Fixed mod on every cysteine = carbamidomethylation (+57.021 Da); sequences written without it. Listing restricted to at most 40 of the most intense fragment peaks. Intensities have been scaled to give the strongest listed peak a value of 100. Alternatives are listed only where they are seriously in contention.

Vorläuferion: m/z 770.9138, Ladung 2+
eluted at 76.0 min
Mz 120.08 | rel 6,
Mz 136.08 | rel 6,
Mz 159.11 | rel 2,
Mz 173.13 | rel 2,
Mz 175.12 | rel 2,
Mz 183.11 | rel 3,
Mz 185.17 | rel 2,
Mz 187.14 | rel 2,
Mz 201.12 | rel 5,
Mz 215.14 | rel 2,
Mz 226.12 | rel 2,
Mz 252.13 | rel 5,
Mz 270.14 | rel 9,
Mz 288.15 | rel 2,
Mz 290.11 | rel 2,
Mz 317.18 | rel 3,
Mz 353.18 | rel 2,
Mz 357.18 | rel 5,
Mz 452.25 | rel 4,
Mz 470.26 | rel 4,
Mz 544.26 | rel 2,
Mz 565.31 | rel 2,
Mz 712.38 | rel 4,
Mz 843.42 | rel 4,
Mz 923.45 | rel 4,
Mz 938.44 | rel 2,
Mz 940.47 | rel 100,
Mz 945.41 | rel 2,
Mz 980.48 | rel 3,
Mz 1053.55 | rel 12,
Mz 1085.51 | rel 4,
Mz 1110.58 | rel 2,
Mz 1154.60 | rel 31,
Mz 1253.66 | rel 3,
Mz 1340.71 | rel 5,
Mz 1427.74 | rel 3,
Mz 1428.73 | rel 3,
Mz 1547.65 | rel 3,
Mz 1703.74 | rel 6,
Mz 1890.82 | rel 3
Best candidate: ISSVTLPMFSVFGR
Match probability: 99%
Calculated monoisotopic mass: 1539.8119 Da; Explained intensity: 76%; Bonds covered: 10 of 13; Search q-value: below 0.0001; Neutral mass: 1539.813 Da; Residues the ladder does not order: S10-G13
Interpreted peaks:
ion	m/z
imm F	120.08
a2	173.13
y1	175.12
b2-H2O	183.11
int(TL-CO)	187.14
b2	201.12
int(TL)	215.14
b3-H2O	270.14
b3	288.15
b5-H2O	470.26
y5	565.31
y6	712.38
y7	843.42
y8-NH3	923.45
y8	940.47
y9	1053.55
y10	1154.60
y11	1253.66
y12	1340.71
y13	1427.74

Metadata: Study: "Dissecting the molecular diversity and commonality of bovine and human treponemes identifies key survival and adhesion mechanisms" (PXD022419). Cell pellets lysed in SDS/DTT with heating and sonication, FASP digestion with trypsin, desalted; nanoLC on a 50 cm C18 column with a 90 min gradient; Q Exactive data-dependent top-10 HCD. Conditions of this sample: organism: Treponema phagedenis; material: cell pellet. The digest was prepared with trypsin. These spectra were measured on Q Exactive.